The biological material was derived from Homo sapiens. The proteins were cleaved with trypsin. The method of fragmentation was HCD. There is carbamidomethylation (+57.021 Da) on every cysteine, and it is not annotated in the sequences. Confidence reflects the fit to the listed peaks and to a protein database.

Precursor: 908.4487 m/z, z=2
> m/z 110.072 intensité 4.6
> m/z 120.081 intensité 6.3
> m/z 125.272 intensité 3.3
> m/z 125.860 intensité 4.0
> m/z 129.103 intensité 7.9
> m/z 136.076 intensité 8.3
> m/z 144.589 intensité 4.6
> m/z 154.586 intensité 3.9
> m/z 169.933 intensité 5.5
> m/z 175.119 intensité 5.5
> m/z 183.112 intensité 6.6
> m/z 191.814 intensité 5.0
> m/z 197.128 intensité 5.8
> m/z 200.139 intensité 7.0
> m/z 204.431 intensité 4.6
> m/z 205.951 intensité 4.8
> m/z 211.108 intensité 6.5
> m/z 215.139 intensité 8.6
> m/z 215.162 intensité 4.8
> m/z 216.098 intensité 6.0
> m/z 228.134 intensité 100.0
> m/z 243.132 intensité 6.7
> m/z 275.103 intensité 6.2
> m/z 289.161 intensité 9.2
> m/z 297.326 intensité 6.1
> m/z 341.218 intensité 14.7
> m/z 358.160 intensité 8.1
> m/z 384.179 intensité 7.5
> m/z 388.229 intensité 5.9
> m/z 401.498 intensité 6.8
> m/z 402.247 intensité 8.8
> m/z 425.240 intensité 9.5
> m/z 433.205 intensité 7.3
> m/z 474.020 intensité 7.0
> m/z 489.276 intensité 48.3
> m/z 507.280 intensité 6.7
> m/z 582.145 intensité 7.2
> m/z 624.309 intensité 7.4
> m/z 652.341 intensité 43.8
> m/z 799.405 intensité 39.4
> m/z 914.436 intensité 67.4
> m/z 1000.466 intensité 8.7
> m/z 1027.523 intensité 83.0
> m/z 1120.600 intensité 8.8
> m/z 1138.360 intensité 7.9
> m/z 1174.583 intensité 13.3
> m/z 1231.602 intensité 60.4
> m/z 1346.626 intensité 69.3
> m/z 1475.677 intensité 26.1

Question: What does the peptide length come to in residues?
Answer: 15 amino acid residues.

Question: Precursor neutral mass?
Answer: Neutral mass: 1814.883 Da; formula: (m/z − 1.00728) × 2.

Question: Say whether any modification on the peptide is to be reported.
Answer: No, there is none to report.

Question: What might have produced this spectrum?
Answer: LNLEDGFLDFYSINR, probability 99%

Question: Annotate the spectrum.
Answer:
228.134,b2
1027.523,y8
1346.626,y11
914.436,y7
1231.602,y10
489.276,y4
652.341,y5
799.405,y6
1475.677,y12
341.218,b3
1174.583,y9
289.161,y2
402.247,y3
1000.466,b9-17
215.139,int. LE-28
136.076,immonium Y
358.160,int. LED
624.309,b6-18
433.205,int. DGFL
200.139,a2
243.132,int. LE
211.108,b2-17
120.081,immonium F
175.119,y1

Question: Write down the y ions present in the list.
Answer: y1, y2, y3, y4, y5, y6, y7, y8, y9, y10, y11 and y12.